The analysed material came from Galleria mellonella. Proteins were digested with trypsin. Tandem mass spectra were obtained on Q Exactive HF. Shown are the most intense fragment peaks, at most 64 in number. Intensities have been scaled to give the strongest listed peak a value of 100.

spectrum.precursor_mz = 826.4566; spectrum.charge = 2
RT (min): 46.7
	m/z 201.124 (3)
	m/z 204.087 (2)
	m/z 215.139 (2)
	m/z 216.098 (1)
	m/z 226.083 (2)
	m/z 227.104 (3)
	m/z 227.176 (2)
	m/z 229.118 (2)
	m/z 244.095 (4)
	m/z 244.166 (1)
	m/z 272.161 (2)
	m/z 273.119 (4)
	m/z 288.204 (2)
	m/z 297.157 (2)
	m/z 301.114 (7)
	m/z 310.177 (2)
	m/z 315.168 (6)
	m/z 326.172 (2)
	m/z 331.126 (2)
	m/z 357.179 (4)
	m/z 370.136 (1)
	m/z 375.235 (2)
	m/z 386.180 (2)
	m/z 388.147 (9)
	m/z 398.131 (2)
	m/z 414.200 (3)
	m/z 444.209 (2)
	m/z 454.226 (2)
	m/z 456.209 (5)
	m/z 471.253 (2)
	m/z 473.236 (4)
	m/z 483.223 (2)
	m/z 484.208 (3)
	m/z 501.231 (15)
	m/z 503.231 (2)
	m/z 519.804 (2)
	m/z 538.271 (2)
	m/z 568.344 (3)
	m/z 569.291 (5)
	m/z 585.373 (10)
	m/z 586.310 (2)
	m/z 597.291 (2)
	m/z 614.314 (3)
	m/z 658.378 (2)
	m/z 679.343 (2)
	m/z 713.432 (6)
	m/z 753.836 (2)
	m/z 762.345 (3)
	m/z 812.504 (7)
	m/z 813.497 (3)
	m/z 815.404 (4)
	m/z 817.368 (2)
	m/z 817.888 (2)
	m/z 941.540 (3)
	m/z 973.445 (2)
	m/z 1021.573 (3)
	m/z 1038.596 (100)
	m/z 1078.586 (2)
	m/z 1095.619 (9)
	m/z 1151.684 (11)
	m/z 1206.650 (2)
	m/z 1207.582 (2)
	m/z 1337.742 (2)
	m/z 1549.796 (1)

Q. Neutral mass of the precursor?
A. 1650.899 Da [(m/z − 1.00728) × 2].

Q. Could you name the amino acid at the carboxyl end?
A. Arginine, symbol R.

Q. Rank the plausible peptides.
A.
#1 LSNE[Carbamidomethyl]LPEVQPLSLR, probability 0.90

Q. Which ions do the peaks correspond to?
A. 288.204 -> y2+, 375.235 -> y3+, 585.373 -> y5+, 713.432 -> y6+, 812.504 -> y7+, 941.540 -> y8+, 1038.596 -> y9+, 519.804 -> y9++, 1151.684 -> y10+, 1337.742 -> y11+, 201.124 -> b2+, 315.168 -> b3+, 501.231 -> b4+, 614.314 -> b5+, 568.344 -> y5-NH3+, 1021.573 -> y9-NH3+, 297.157 -> b3-H2O+, 483.223 -> b4-H2O+, 484.208 -> b4-NH3+, 597.291 -> b5-NH3+, 473.236 -> a4+, 227.104 -> internal PE, 229.118 -> internal EV, 273.119 -> internal NE[Carbamidomethyl]-CO, 301.114 -> internal NE[Carbamidomethyl], 326.172 -> internal PEV, 357.179 -> internal EVQ, 370.136 -> internal SNE[Carbamidomethyl]-H2O, 388.147 -> internal SNE[Carbamidomethyl], 414.200 -> internal NE[Carbamidomethyl]L

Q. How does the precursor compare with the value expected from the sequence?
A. The m/z calculates to 826.4543, so the error is +2.8 ppm.

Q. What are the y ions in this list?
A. y2, y3, y5, y6, y7, y8, y9, y10 and y11.